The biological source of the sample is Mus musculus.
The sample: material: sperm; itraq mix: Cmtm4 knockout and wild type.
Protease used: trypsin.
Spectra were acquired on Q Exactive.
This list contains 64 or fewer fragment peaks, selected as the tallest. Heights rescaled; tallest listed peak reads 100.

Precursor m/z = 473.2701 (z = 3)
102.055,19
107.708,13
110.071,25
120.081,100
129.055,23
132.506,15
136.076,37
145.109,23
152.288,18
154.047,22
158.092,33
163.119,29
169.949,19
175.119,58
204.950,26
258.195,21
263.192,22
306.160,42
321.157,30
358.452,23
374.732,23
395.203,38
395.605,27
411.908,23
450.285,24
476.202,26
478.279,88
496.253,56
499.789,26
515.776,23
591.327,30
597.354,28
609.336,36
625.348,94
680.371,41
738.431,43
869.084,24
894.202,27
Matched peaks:
* 175.119 = y1
* 395.203 = y3
* 496.253 = y4
* 609.336 = y5
* 680.371 = y6
* 258.195 = b1
* 478.279 = b3
* 625.348 = b4
* 738.431 = b5
* 158.092 = y1-NH3
* 321.157 = y2-NH3
* 591.327 = y5-H2O
* 450.285 = a3
* 597.354 = a4
* 120.081 = F immonium
* 136.076 = Y immonium
* 145.109 = intact tag
Peptide matches:
* [iTRAQ4plex]-LGYFLALTGYR (prob. 0.99)
Formula: C66[13C]3H104N15[15N]O16
Precursor mass error: -0.2 ppm
Bonds covered: 8 of 10
From protein: 3-hydroxyisobutyryl-CoA hydrolase, mitochondrial (Hibch, Q8QZS1)
Residues: 190-200
Species: Mus musculus